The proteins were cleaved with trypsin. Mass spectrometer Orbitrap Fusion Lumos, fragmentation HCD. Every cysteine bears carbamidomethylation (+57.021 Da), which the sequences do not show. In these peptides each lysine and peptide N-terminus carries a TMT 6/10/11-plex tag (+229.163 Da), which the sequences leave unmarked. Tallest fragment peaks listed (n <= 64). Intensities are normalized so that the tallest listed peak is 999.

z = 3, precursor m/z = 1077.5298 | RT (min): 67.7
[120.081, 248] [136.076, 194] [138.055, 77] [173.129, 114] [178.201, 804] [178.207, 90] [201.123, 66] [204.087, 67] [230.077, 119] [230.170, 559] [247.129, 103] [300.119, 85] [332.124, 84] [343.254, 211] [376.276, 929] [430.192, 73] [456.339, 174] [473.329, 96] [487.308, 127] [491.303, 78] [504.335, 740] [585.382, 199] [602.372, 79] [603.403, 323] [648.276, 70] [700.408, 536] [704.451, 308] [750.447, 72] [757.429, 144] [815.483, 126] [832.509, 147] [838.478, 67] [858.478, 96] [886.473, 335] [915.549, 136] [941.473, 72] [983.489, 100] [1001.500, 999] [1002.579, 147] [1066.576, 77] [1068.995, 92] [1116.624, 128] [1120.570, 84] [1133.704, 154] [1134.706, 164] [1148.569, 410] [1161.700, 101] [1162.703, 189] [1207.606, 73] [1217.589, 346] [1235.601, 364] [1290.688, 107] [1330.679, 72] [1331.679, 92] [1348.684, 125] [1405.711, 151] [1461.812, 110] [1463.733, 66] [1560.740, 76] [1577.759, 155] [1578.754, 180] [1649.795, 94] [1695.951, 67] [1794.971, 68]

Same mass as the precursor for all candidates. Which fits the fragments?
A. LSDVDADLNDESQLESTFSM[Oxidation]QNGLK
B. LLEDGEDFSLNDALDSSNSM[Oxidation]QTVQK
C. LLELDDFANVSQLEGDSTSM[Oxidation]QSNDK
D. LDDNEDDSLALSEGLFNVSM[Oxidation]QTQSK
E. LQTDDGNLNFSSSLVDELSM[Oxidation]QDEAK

Option B, LLEDGEDFSLNDALDSSNSM[Oxidation]QTVQK. Matched b and y ions: 2 for A, 17 for B, 5 for C, 2 for D and 2 for E.

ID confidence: 99%
Assigned peaks:
imm(F): 120.081
SL-CO internal: 173.129
SL internal: 201.123
ND internal: 230.077
whole tag: 230.170
b1: 343.254
y1: 376.276
SLND internal: 430.192
b2: 456.339
y2-NH3: 487.308
y2: 504.335
b3: 585.382
y3: 603.403
b4: 700.408
y4: 704.451
b5: 757.429
y5-NH3: 815.483
y5: 832.509
a6: 858.478
b6: 886.473
y6-CH4SO: 915.549
b7-H2O: 983.489
b7: 1001.500
y7-CH4SO: 1002.579
y7: 1066.576
y8-CH4SO: 1116.624
a8: 1120.570
b8: 1148.569
a9: 1207.606
b9-H2O: 1217.589
b9: 1235.601
y10-CH4SO: 1290.688
b10-H2O: 1330.679
b10-H2O M+1: 1331.679
b10: 1348.684
y11-CH4SO: 1405.711
b12-NH3: 1560.740
b12: 1577.759
b12 M+1: 1578.754